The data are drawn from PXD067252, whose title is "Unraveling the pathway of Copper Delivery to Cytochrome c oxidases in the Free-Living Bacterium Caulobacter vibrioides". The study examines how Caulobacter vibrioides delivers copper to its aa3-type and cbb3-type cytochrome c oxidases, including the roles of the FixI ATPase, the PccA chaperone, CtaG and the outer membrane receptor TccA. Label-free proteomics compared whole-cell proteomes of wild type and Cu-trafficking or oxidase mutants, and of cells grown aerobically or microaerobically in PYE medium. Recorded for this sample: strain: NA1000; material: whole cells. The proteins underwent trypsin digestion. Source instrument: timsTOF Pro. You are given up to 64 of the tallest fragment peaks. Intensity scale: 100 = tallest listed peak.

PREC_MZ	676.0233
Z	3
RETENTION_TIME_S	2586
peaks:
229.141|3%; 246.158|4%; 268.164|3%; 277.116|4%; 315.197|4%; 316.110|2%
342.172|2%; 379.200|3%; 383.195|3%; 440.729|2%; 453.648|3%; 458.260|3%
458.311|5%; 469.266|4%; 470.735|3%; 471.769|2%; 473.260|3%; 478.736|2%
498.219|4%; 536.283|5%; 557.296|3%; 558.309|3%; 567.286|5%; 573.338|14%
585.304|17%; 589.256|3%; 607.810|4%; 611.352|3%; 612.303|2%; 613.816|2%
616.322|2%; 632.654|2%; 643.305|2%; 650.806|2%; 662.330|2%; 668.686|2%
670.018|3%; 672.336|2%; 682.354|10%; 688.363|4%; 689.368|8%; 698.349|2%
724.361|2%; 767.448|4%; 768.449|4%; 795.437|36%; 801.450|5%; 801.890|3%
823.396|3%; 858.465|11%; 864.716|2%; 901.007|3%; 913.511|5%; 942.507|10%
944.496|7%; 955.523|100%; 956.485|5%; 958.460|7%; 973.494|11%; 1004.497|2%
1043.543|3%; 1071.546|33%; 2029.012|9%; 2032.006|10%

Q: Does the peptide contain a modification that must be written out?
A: Modifications to report: none.

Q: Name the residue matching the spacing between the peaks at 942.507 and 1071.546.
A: The separation is 129.039, consistent with glutamate (E) at residue mass 129.043.

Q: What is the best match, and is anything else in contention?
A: ERGEIPIFEPGLDDLVAR - very high

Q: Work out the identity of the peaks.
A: 246.16: y2 | 458.31: y4 | 573.34: y5 | 688.36: y6 | 801.45: y7 | 858.47: y8 | 955.52: y9 | 616.32: y11++ | 585.30: b5 | 682.35: b6 | 795.44: b7 | 942.51: b8 | 1071.55: b9 | 536.28: b9++ | 607.81: y11-NH3++ | 567.29: b5-H2O | 767.45: a7 | 670.02: precursor-H2O+++ | 383.20: internal PGLD | 498.22: internal PGLDD

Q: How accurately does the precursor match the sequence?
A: The mass error is -2.5 ppm, as the calculated m/z is 676.0250.

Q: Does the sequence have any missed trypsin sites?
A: Number missed: 1, directly after R2.

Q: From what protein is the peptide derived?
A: UDP-glucose 6-dehydrogenase (CCNA_02465, A0A0H3C9U8), residues 40 to 57; the same sequence is also encoded elsewhere (other genes: 1).

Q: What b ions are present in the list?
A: b5, b6, b7, b8 and b9.